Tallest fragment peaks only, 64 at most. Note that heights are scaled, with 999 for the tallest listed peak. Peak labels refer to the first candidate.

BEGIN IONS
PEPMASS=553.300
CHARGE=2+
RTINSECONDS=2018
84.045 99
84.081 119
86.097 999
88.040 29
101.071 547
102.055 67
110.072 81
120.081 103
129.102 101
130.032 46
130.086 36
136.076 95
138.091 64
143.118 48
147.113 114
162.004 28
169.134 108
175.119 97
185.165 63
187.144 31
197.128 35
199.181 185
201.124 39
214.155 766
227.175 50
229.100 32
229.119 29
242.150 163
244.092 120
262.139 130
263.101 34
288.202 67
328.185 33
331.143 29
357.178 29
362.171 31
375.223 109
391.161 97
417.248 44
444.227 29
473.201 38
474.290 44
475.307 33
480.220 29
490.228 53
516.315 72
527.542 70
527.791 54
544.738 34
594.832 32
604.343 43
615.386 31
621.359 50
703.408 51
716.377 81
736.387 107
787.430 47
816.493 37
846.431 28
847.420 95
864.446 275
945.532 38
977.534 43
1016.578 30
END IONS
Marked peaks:
y1 +K	147.113
y2 +D	262.139
y3 +I	375.223
y4 +V	474.290
y5 +F	621.359
y6 +D	736.387
y7 +Q	864.446
y8 +L	977.534
b2 +[+57.0215]-AL	242.150
y1-H2O	129.102
y1-NH3	130.086
y7-H2O	846.431
y7-NH3	847.420
a1	101.071
a2	214.155
internal-ID-CO	201.124
internal-ID	229.119
internal-QD	244.092
internal-DF	263.101
internal-VID	328.185
internal-LQD	357.178
internal-DFV	362.171
internal-QDF	391.161
internal-QDFV	490.228
imm Q-NH3	84.045
imm K-NH3	84.081
imm L/I	86.097
imm D	88.040
imm F	120.081
Suggested sequence: [+57.0215]-ALQDFVIDK
Estimated confidence: moderate
Other possibilities: none in contention
Observed mass: 1104.585 Da

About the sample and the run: Recorded for this sample: method: data-dependent acquisition. The enzyme used for digestion was trypsin. The fragments were produced by HCD.